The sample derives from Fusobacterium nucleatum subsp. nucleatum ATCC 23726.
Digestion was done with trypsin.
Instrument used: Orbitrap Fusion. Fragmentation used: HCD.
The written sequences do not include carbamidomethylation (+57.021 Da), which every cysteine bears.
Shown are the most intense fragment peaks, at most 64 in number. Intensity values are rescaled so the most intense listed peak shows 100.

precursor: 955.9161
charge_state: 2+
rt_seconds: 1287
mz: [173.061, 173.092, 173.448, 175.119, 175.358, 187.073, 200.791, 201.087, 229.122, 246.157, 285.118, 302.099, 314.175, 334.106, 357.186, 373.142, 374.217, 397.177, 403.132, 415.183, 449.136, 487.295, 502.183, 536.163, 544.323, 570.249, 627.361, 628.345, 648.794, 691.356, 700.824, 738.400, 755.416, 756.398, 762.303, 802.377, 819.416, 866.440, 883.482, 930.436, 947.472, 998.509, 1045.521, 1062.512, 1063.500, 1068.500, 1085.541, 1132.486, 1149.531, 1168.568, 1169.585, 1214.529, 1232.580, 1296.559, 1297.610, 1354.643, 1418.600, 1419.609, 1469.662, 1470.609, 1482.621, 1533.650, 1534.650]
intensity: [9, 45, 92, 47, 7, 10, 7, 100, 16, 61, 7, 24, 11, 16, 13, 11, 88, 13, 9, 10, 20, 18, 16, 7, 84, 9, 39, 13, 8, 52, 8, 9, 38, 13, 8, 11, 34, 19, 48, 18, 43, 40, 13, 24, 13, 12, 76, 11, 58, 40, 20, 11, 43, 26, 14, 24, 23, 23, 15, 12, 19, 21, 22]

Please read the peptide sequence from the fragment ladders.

Since the precursor at m/z 955.9161 has charge 2+, its neutral mass is 1909.818 Da.

y series | from C-terminus | start H2O + H+ (19.018):
y1 175.119: +156.101 = R
y2 246.157: +71.038 = A
y3 374.217: +128.060 = Q
y4 487.295: +113.078 = L/I
y5 544.323: +57.028 = G
y6 691.356: +147.033 = M(+15.99)
y7 819.416: +128.060 = Q
y8 947.472: +128.056 = Q
y9 1062.512: +115.040 = D
y10 1149.531: +87.019 = S
y11 1296.559: +147.028 = M(+15.99)
y? 1482.621: +186.062 = a gap that fits W, or A + D, or E + G (order open)
Gap between the last y ion and the whole peptide (MH+): 428.20 = a stretch of undetermined residues

Reading from the N-terminal end, the b series starts at a proton (1.007):
b2 201.087: +200.080 = a gap that fits A + E (order open)
b3 314.175: +113.088 = L/I
b? 762.303: +448.128 = a stretch of undetermined residues

Between the cleavages of b 314.175 and y 1482.621, by the precursor mass: 115.04 = D

Combined: [200.080 Da]LD[186.062 Da]M[+15.9949]SDQQM[+15.9949]GLQAR. These steps give only the mass of each gap. Mass does not tell L from I, so L stands for either.

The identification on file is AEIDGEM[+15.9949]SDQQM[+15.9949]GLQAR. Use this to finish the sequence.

200.080 Da is AE, whose residues add up to 200.080.
186.062 Da is GE, whose residues add up to 186.064.
The peptide's calculated mass is 1909.815 Da.

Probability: 99%
Peak annotations: {"173.092": "a2", "175.119": "y1", "187.073": "int(GE)", "201.087": "b2", "246.157": "y2", "302.099": "int(DGE)", "314.175": "b3", "334.106": "int(GEM[+15.9949])", "357.186": "y3-NH3", "374.217": "y3", "415.183": "int(EIDG)", "449.136": "int(DGEM[+15.9949])", "487.295": "y4", "544.323": "y5", "627.361": "y6-CH4SO", "648.794": "y11^2+", "691.356": "y6", "755.416": "y7-CH4SO", "762.303": "b7", "802.377": "y7-NH3", "819.416": "y7", "930.436": "y8-NH3", "947.472": "y8", "998.509": "y9-CH4SO", "1062.512": "y9", "1085.541": "y10-CH4SO", "1132.486": "y10-NH3", "1149.531": "y10", "1296.559": "y11", "1482.621": "y13"}